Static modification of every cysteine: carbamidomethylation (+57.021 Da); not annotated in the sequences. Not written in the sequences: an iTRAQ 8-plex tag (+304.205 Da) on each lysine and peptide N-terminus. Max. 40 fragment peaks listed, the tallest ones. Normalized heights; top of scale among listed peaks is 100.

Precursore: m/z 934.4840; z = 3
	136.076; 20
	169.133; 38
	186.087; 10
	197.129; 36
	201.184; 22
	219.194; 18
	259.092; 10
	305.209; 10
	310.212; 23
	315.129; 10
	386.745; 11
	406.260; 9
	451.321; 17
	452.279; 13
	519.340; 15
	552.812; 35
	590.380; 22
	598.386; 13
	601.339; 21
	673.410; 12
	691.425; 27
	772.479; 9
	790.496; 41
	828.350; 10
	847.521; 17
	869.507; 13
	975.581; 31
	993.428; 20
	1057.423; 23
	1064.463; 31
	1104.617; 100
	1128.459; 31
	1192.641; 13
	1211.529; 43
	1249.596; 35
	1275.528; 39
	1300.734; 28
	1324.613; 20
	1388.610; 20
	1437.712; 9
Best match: TIATVGQEPVILFANDEM(ox)ETFR - secure
Modifications: oxidation on M18
Elemental formula: C117[13C]7H197N30[15N]O40S
Precursor mass error: +1.5 ppm
Intensity explained: 73%
From protein: Agmatine deiminase (PTTT1_LOCUS9560, A0A8J9SGK6)
Location: 48-69
Protein's organism: Phaeodactylum tricornutum
Peak labels:
- y6, 828.350
- y8, 1057.423
- y9, 1128.459
- y10, 1275.528
- y11, 1388.610
- b1, 406.260
- b2, 519.340
- b3, 590.380
- b4, 691.425
- b5, 790.496
- b6, 847.521
- b7, 975.581
- b8, 1104.617
- b10, 1300.734
- y8-CH4SO, 993.428
- y9-CH4SO, 1064.463
- y10-CH4SO, 1211.529
- y11-CH4SO, 1324.613
- b4-H2O, 673.410
- b5-H2O, 772.479
- internal-PV-CO, 169.133
- internal-GQ, 186.087
- internal-PV, 197.129
- internal-PVI, 310.212
- internal-GQE, 315.129
- tag ion, 305.209

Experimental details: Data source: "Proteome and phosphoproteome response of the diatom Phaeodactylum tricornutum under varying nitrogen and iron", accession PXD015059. The analysed material came from Phaeodactylum tricornutum. Conditions of this sample: material: cells. Protease: trypsin. The experiment used LTQ Orbitrap Velos as its mass spectrometer.